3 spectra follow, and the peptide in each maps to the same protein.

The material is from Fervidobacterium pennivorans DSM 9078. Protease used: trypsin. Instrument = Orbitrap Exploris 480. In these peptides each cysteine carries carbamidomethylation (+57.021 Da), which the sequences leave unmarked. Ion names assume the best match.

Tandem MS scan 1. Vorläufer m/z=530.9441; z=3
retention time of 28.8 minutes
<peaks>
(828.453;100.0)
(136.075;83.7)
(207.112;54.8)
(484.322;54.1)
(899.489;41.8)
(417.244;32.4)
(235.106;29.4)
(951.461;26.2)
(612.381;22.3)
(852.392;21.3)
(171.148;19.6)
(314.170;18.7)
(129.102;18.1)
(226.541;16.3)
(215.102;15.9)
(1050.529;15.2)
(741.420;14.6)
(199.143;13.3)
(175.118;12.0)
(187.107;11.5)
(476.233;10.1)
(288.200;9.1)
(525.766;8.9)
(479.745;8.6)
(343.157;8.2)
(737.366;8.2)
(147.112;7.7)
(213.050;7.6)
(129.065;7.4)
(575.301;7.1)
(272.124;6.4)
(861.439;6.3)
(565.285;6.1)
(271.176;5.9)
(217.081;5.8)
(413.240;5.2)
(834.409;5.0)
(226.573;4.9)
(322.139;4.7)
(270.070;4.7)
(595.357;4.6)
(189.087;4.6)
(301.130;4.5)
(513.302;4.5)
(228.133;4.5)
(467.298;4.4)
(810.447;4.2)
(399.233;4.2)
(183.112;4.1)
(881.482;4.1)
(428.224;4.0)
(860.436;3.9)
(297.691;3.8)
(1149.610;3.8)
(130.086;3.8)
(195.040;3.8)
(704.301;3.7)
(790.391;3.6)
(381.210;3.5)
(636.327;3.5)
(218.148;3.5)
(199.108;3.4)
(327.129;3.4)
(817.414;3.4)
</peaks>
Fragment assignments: y1 = 147.11 | y4 = 428.22 | y5 = 565.29 | y7 = 737.37 | y8 = 852.39 | y9 = 951.46 | y9++ = 476.23 | y10 = 1050.53 | y10++ = 525.77 | y11++ = 575.30 | b2 = 129.07 | b3 = 228.13 | b4 = 343.16 | y1-H2O = 129.10 | y1-NH3 = 130.09
Interpretation: AGVDVVVVDTAHGHSK
Confidence: firm, 99%
Likely interfering peptide: YASEQPLVR/2 at m/z 531.78, with y1 = 175.12 | b2 = 235.11 | b3 = 322.14 | y4 = 484.32 | y5 = 612.38 | y6 = 741.42 | y7 = 828.45 | y8 = 899.49

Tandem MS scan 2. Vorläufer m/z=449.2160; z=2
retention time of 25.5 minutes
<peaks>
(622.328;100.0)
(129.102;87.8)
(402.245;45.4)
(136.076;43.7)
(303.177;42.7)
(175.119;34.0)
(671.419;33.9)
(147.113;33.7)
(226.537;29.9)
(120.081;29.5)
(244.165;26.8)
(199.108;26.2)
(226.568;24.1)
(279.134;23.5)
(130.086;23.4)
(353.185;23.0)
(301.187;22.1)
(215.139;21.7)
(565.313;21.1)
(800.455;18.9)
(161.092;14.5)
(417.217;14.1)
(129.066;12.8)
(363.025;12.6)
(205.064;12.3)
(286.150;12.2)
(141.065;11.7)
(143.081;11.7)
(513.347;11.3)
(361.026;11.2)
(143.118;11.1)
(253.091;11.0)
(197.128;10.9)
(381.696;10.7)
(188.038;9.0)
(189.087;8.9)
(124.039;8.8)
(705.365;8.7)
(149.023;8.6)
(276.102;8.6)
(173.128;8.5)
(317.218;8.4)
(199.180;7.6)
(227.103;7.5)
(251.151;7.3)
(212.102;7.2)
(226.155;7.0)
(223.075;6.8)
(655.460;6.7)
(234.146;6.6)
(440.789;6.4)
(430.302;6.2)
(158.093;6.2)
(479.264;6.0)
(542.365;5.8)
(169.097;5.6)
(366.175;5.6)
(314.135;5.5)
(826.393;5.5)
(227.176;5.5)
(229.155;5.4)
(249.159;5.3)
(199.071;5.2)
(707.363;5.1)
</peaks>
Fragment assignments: y1 = 175.12 | y3 = 303.18 | y4 = 402.25 | y5 = 565.31 | y6 = 622.33 | y8 = 826.39 | b2 = 129.07 | b3 = 276.10 | y1-NH3 = 158.09 | y3-NH3 = 286.15 | y7-CH4SO = 705.37 | b3-CH4SO = 212.10 | precursor-CH4SO++ = 417.22 | immonium Y = 136.08
Interpretation: AGM[Oxidation]GYVGAR
Confidence: firm, 99%

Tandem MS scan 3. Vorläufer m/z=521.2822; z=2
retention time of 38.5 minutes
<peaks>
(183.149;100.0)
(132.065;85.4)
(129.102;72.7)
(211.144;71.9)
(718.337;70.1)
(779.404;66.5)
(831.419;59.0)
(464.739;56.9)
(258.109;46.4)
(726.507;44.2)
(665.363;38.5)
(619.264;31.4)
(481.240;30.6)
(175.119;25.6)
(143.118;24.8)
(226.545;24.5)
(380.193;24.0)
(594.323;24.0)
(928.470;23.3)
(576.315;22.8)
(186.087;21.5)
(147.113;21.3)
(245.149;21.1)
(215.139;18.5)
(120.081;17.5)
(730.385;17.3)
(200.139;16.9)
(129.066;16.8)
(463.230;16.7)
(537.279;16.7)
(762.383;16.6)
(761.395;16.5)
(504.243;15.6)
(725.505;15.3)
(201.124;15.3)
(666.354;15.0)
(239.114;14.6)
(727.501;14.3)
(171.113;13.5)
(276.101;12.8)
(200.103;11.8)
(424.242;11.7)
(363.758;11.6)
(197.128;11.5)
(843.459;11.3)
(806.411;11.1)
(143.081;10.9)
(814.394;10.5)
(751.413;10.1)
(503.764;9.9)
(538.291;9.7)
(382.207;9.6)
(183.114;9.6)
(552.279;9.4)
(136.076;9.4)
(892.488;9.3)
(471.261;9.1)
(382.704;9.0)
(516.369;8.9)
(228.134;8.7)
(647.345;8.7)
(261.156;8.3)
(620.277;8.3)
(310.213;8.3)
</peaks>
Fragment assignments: y1 = 147.11 | y2 = 261.16 | y4 = 504.24 | y5 = 619.26 | y6 = 718.34 | y7 = 831.42 | y8 = 928.47 | y8++ = 464.74 | b2 = 211.14 | y1-H2O = 129.10 | y7-NH3 = 814.39 | a2 = 183.15 | int PLV = 310.21
Interpretation: LPLVDENNK
Confidence: firm, 99%

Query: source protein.
Inosine-5'-monophosphate dehydrogenase (guaB, H9UAF1).

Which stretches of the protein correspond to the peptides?
LPLVDENNK (201-209), AGVDVVVVDTAHGHSK (258-273), AGMGYVGAR (456-464).

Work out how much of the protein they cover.
The covered part amounts to 34 of 504 residues (7%).